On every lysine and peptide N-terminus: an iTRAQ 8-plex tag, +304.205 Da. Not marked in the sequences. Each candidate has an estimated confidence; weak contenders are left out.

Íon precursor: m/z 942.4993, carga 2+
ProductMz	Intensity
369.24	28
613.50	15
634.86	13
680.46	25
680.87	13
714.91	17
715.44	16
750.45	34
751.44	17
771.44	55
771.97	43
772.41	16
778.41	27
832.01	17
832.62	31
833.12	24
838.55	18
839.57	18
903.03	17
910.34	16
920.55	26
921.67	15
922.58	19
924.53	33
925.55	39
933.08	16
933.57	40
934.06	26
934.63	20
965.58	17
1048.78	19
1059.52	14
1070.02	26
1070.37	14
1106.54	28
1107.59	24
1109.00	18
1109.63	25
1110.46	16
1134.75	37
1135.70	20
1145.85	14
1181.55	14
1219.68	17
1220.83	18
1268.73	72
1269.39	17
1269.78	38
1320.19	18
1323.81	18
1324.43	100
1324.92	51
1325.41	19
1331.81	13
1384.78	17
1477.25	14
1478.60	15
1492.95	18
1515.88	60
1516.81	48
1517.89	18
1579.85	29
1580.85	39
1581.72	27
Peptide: SSGELWGIHLMPPR - 99%
PTMs: only the fixed ones; Molecular formula: C78[13C]7H134N23[15N]O22S; Theoretical neutral mass: 1883.0030 Da; Precursor mass error: -10.1 ppm; Share of listed intensity explained: 29%; Bond coverage: 8 of 13; Taxon: Mus musculus
Annotated peaks: 369.24 = y3 +PPR; 613.50 = y5 +LM; 750.45 = y6 +H; 920.55 = y8 +GI; 1106.54 = y9 +W; 1219.68 = y10 +L; 1492.95 = y13 +SGE; 778.41 = b5; 1134.75 = b8 +WGI; 1384.78 = b10 +HL; 1515.88 = b11 +M; 1331.81 = y11-NH3; 933.57 = p-H2O^2+; 751.44 = y6 isotope; 921.67 = y8 isotope; 1107.59 = y9 isotope; 1135.70 = b8 isotope; 1516.81 = b11 isotope

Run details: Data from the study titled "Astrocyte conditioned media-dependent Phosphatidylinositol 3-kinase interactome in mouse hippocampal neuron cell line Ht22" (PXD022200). Taxon: Mus musculus. Recorded for this sample: strain: Ht22; material: cells; extract: PI3K p85 immunoprecipitate; mixed channels: astrocyte conditioned media x3, cell-free media x3, blocking-peptide negative control. The protein sample was treated with trypsin for digestion. The mass spectrometer used was Orbitrap Fusion, with CID as the fragmentation method. The fragment scans are low resolution (about ±0.5 m/z).